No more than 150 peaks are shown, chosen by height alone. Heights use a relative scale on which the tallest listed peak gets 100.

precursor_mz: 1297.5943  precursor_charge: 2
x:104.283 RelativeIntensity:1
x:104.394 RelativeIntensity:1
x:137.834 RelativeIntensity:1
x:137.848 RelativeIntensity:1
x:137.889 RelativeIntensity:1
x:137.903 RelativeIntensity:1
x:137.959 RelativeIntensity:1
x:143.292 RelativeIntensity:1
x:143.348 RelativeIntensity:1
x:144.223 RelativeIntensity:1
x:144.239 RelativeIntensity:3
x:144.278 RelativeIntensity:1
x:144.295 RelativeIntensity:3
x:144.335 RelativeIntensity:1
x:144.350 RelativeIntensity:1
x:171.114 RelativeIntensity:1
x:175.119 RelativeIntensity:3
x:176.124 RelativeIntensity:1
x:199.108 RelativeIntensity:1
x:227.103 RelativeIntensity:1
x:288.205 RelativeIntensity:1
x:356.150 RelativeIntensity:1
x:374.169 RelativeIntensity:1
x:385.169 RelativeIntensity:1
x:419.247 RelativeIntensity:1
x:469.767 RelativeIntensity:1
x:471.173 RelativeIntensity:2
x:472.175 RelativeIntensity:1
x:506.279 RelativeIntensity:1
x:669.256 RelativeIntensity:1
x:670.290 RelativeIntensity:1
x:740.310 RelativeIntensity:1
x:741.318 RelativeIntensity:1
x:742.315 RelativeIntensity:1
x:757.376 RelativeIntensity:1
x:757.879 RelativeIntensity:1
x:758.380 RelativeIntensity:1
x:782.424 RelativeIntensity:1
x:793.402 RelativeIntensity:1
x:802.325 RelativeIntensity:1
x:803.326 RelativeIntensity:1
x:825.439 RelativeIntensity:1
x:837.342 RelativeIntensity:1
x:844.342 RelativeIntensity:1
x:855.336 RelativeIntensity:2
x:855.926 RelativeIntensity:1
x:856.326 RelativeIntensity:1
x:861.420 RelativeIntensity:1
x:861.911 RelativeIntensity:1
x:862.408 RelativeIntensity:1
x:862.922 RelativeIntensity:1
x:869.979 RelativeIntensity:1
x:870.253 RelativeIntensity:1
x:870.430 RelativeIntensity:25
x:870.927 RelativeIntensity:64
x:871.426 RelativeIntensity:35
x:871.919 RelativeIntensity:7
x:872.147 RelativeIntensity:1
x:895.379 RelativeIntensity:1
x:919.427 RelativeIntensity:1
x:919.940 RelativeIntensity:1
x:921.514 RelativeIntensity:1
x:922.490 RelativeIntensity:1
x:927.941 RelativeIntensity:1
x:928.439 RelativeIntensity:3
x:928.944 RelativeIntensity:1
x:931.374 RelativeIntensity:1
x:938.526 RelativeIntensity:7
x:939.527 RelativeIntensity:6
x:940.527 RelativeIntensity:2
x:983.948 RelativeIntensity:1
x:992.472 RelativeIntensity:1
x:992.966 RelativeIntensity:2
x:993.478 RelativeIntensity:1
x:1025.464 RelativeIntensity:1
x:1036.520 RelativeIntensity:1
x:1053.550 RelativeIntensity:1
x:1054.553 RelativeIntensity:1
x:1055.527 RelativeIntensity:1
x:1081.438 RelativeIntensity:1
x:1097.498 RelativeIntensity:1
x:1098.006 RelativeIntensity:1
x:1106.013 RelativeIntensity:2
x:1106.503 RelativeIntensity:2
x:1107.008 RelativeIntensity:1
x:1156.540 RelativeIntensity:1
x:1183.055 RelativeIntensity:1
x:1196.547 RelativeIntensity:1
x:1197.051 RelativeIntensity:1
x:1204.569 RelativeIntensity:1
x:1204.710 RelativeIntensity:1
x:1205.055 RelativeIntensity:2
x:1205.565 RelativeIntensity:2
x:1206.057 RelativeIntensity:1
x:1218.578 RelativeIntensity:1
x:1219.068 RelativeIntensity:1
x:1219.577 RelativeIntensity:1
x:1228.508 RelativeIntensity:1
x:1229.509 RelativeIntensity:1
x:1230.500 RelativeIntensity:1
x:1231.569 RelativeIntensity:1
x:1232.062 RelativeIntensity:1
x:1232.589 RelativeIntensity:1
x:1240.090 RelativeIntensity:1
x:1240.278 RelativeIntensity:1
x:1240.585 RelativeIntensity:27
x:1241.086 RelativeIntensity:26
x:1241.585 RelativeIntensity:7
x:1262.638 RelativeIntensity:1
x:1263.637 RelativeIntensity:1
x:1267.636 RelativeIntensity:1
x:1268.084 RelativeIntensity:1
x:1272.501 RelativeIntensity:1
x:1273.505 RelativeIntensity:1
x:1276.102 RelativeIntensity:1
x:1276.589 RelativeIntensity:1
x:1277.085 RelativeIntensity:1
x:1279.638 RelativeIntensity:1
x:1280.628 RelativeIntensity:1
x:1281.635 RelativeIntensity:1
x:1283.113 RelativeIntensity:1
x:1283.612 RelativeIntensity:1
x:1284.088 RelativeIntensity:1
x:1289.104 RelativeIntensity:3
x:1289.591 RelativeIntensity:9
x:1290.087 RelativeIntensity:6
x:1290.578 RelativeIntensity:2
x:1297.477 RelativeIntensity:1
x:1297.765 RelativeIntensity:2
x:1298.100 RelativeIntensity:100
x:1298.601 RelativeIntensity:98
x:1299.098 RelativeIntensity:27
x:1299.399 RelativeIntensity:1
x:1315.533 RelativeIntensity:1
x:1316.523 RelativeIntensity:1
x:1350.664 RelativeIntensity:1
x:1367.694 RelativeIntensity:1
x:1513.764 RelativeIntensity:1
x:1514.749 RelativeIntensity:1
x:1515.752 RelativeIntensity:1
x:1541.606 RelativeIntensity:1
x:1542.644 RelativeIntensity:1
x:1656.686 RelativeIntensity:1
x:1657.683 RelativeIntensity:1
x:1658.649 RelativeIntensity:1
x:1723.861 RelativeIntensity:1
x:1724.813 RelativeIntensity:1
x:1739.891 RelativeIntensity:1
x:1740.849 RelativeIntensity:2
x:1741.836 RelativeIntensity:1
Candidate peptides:
  DAPTPEEDPEFSPEDIRYSMIR (90%)
PTMs: none; Elemental formula: C112H168N28O41S; Calculated mass: 2593.1642 Da; Error: +3.8 ppm; Explained intensity: 12%; Residues whose order the peaks leave open: P3-T4, P5-E6, P9-E10, P13-E14, R17-Y18
Fragment matches: y14^2 at 870.430, y7 at 938.526, y7 M+1 at 939.527, y1 at 175.119, internal PEED at 471.173, b8 at 855.336, y7 M+2 at 940.527, b7 at 740.310, y14-17^2 M+1 at 862.408, y21-17^2 M+1 at 1232.062, y14-17^2 at 861.911, y21^2 at 1240.090, y12^2 at 757.376, y12^2 M+1 at 757.879, y15-17^2 at 919.427, y21-17^2 at 1231.569, internal PEED M+1 at 472.175, b7 M+1 at 741.318, y8 at 1053.550, y8 M+1 at 1054.553, y15^2 at 927.941, y12^2 M+2 at 758.380, y16^2 at 992.472, b11 M+1 at 1229.509, b11 at 1228.508, y14-18^2 at 861.420, y10-17 at 1262.638, b4 at 385.169, y10 at 1279.638, y6 at 825.439, b12 at 1315.533, y4 at 506.279, b10 at 1081.438, y8-17 at 1036.520, y12 at 1513.764, y20^2 at 1204.569, y16-17^2 at 983.948, y3 at 419.247, y2 at 288.205, b7 M+2 at 742.315, internal PEF at 374.169, y1 M+1 at 176.124

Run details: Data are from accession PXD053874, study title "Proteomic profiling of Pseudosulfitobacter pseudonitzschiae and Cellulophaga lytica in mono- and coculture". The study covers Cellulophaga lytica and Pseudosulfitobacter pseudonitzschiae. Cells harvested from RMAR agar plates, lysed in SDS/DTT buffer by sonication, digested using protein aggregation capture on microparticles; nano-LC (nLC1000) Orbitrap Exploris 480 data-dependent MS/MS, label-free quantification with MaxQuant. The sample: material: cells from agar colonies; medium: RMAR agar (1.2% agar). Cleaved with trypsin. Instrument: Orbitrap Exploris 480; fragmentation: HCD.